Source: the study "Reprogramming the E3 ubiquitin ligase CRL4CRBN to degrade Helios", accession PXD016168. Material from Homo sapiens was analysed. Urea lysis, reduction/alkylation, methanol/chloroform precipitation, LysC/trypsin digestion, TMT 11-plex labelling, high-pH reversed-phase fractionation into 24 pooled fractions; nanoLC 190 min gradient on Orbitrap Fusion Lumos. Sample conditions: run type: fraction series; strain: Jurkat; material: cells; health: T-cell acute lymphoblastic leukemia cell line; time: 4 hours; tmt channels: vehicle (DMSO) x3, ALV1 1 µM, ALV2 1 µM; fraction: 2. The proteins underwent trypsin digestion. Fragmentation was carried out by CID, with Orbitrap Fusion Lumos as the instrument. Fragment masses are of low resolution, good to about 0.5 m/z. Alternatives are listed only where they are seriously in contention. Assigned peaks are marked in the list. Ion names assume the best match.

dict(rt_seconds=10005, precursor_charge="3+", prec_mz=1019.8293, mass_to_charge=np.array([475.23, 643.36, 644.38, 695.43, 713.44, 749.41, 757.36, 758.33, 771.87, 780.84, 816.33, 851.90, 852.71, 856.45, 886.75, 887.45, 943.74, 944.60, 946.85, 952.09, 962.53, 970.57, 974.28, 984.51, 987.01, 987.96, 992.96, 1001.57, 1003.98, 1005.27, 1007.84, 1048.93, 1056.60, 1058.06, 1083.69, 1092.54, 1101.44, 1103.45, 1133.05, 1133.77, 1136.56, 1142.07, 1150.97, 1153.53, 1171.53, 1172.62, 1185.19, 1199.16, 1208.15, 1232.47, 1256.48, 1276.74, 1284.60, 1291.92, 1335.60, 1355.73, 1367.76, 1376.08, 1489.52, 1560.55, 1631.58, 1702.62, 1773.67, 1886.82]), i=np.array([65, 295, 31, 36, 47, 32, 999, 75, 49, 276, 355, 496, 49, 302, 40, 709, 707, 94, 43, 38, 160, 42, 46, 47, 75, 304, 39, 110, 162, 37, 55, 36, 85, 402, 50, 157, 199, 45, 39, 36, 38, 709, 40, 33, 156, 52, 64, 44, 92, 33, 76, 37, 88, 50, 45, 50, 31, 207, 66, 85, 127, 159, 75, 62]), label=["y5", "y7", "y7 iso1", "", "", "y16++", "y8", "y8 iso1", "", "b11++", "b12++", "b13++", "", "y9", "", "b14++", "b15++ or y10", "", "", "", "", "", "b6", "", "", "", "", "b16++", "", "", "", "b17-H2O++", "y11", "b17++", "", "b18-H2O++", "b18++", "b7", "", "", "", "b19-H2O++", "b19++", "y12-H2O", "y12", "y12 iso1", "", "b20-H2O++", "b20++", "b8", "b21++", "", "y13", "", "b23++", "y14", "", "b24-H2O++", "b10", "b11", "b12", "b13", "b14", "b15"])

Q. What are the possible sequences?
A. [TMT6plex]-LEEEDEEEEQAAAALDLSVNPASVGGR, 99%

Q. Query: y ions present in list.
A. y5, y7, y8, y9, y11, y12, y13, y14 and y16.

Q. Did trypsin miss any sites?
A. It has none.

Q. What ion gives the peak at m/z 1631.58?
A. Peak m/z 1631.58 -> b12: the first 12 residues (LEEEDEEEEQAA), charge 1+.

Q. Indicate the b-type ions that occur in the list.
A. b6, b7, b8, b10, b11, b12, b13, b14, b15, b16, b17, b18, b19, b20, b21 and b23.